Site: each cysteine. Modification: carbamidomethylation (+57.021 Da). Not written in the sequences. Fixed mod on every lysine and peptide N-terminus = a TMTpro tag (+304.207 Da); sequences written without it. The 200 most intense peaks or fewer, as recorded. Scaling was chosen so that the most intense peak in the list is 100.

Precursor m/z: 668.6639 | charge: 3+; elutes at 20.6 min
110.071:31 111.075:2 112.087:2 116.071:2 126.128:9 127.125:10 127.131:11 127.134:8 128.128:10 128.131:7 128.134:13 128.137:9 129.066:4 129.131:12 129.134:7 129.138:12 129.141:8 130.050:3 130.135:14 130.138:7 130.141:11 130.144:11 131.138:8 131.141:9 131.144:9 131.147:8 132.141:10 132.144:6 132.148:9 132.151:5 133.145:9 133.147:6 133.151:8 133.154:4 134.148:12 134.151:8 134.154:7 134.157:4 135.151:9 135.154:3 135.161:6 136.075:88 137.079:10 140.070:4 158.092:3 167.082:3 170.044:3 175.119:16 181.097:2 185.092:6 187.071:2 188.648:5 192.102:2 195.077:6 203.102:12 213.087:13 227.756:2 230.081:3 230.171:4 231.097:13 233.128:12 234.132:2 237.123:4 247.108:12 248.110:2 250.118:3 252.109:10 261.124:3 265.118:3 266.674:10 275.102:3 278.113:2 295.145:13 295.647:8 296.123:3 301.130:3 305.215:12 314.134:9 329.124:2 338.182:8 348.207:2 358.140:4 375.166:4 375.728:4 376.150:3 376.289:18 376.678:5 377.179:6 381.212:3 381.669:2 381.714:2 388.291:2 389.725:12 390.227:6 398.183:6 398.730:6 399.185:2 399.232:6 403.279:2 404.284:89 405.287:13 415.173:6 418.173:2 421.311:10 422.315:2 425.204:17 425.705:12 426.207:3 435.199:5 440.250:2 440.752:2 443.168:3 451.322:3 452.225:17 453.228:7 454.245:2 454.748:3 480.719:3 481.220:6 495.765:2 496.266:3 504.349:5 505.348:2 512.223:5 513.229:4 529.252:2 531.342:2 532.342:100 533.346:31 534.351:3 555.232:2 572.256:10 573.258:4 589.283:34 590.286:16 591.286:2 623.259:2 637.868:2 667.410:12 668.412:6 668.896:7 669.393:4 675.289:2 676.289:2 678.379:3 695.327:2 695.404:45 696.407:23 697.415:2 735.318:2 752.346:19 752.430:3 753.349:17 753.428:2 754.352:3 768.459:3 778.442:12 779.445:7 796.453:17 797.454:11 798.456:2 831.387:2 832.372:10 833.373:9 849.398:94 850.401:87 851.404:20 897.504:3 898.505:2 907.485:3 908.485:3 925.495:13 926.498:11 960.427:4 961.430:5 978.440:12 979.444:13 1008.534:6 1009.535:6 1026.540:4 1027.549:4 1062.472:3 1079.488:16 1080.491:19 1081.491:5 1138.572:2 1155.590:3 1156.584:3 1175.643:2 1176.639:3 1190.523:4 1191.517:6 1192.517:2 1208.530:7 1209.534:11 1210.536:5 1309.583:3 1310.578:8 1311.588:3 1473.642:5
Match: VQYTETEPYHNYR, very strong
Molecular formula: C84[13C]7H131N21[15N]2O28; Calculated mass: 2002.9709 Da; Mass error: -0.5 ppm; Intensity explained: 86%; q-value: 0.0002; Taxon: Homo sapiens; Order not shown by the fragments: none
Fragment ions:
- 175.119: y1 +R
- 338.182: y2 +Y
- 452.225: y3 +N
- 589.283: y4 +H
- 295.145: y4++
- 752.346: y5 +Y
- 376.678: y5++
- 849.398: y6 +P
- 425.204: y6++
- 978.440: y7 +E
- 1079.488: y8 +T
- 1208.530: y9 +E
- 1309.583: y10 +T
- 404.284: b1 +V
- 532.342: b2 +Q
- 695.404: b3 +Y
- 796.453: b4 +T
- 925.495: b5 +E
- 1026.540: b6 +T
- 1155.590: b7 +E
- 158.092: y1-NH3
- 435.199: y3-NH3
- 572.256: y4-NH3
- 735.318: y5-NH3
- 832.372: y6-NH3
- 960.427: y7-H2O
- 480.719: y7-H2O++
- 1062.472: y8-NH3
- 1190.523: y9-H2O
- 678.379: b3-NH3
- 778.442: b4-H2O
- 907.485: b5-H2O
- 1008.534: b6-H2O
- 376.289: a1
- 504.349: a2
- 768.459: a4
- 897.504: a5
- 203.102: internal-TE-CO
- 213.087: internal-TE-H2O
- 231.097: internal-TE
- 233.128: internal-PY-CO
- 237.123: internal-YT-CO
- 247.108: internal-YT-H2O
- 250.118: internal-NY-CO
- 252.109: internal-HN
- 261.124: internal-PY
- 265.118: internal-YT
- 278.113: internal-NY
- 301.130: internal-YH
- 398.183: internal-PYH
- 415.173: internal-YHN
- 512.223: internal-PYHN
- 675.289: internal-PYHNY
- 110.071: imm H
- 112.087: imm R-NH3
- 136.075: imm Y
- 305.215: intact tag
- 126.128: tag reporter
- 127.125: tag reporter
- 127.131: tag reporter
- 127.134: tag reporter
- 128.128: tag reporter
- 128.131: tag reporter
- 128.134: tag reporter
- 128.137: tag reporter
- 129.131: tag reporter
- 129.134: tag reporter
- 129.138: tag reporter
- 129.141: tag reporter
- 130.135: tag reporter
- 130.138: tag reporter
- 130.141: tag reporter
- 130.144: tag reporter
- 131.138: tag reporter
- 131.141: tag reporter
- 131.144: tag reporter
- 131.147: tag reporter
- 132.141: tag reporter
- 132.144: tag reporter
- 132.148: tag reporter
- 132.151: tag reporter
- 133.145: tag reporter
- 133.147: tag reporter
- 133.151: tag reporter
- 133.154: tag reporter
- 134.148: tag reporter
- 134.151: tag reporter
- 134.154: tag reporter
- 134.157: tag reporter
- 135.151: tag reporter
- 135.154: tag reporter
- 135.161: tag reporter
- 111.075: imm H isotope
- 137.079: imm Y isotope
- 234.132: internal-PY-CO isotope
- 248.110: internal-YT-H2O isotope
- 295.647: y4++ isotope
- 399.185: internal-PYH isotope
- 405.287: b1 isotope
- 425.705: y6++ isotope
- 426.207: y6++ 2nd isotope
- 453.228: y3 isotope
- 505.348: a2 isotope
- 513.229: internal-PYHN isotope
- 533.346: b2 isotope
- 534.351: b2 2nd isotope
- 573.258: y4-NH3 isotope
- 590.286: y4 isotope
- 591.286: y4 2nd isotope
- 676.289: internal-PYHNY isotope
- 696.407: b3 isotope
- 697.415: b3 2nd isotope
- 753.349: y5 isotope
- 754.352: y5 2nd isotope
- 779.445: b4-H2O isotope
- 797.454: b4 isotope
- 798.456: b4 2nd isotope
- 833.373: y6-NH3 isotope
- 850.401: y6 isotope
- 851.404: y6 2nd isotope
- 898.505: a5 isotope
- 926.498: b5 isotope
- 961.430: y7-H2O isotope
- 979.444: y7 isotope
- 1009.535: b6-H2O isotope
- 1027.549: b6 isotope
- 1080.491: y8 isotope
- 1081.491: y8 2nd isotope
- 1156.584: b7 isotope
- 1191.517: y9-H2O isotope
- 1192.517: y9-H2O 2nd isotope
- 1209.534: y9 isotope
- 1210.536: y9 2nd isotope

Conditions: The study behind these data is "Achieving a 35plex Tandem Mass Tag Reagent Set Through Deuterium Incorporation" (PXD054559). Source organism: Homo sapiens. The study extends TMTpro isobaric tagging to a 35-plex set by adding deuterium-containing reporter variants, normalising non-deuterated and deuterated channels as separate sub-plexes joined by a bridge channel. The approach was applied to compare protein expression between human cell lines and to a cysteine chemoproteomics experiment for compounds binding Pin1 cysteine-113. Digestion was done with trypsin. Frag. method: HCD.